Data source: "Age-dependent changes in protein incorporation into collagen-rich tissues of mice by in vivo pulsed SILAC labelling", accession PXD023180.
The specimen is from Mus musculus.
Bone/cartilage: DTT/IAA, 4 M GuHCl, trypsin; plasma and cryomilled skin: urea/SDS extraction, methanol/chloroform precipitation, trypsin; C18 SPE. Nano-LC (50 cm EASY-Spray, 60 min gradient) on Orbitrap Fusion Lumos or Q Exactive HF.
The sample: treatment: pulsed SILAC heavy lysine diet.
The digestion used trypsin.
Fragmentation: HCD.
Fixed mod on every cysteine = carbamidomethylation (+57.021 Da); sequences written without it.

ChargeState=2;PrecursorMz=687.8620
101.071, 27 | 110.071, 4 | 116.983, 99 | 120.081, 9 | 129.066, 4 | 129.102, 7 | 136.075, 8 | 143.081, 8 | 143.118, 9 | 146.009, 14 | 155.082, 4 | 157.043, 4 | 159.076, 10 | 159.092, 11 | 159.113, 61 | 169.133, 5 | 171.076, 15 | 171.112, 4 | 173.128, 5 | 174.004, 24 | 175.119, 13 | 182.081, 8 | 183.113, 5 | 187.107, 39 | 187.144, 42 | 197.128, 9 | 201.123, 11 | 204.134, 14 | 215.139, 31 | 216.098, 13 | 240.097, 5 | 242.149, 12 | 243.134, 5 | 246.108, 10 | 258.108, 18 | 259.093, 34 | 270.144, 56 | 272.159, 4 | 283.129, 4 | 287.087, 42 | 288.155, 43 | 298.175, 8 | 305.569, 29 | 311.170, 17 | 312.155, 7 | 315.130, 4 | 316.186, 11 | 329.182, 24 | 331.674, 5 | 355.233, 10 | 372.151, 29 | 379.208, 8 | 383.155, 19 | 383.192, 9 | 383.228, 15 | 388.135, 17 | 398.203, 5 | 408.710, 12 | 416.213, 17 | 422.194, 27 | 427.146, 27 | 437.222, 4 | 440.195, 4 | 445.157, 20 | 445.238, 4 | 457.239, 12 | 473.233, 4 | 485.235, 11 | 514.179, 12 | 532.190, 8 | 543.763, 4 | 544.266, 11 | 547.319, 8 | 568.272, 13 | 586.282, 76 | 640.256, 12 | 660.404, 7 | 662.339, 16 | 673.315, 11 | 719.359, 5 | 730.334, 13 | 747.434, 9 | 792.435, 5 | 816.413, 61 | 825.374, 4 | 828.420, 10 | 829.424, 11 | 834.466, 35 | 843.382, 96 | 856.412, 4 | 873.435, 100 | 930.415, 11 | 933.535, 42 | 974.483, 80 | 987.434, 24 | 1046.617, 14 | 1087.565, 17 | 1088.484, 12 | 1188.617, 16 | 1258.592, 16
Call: SVTLTGPGPWGFR, firm
Mods: none; Formula: C64H95N17O17; Monoisotopic mass: 1373.7092 Da; Share of listed intensity explained: 32%; Bond coverage: 9 of 12; Organism: Mus musculus; Neutral mass: 1373.709 Da; Specificity: one end was not made by the enzyme; Order taken from the database: S1-V2, P9-W10, G11-F12
Peak annotations: imm. F (120.081), imm. W (159.092), a2 (159.113), y1 (175.119), b2 (187.107), b3-H2O (270.144), internal LTG (272.159), b3 (288.155), internal TLT-H2O (298.175), internal TLT (316.186), y3 (379.208), b4-H2O (383.228), y7^2 (408.710), y8^2 (437.222), y5 (662.339), y6 (719.359), y7 (816.413), y8-NH3 (856.412), y8 (873.435), y9 (974.483), y10 (1087.565), y11 (1188.617)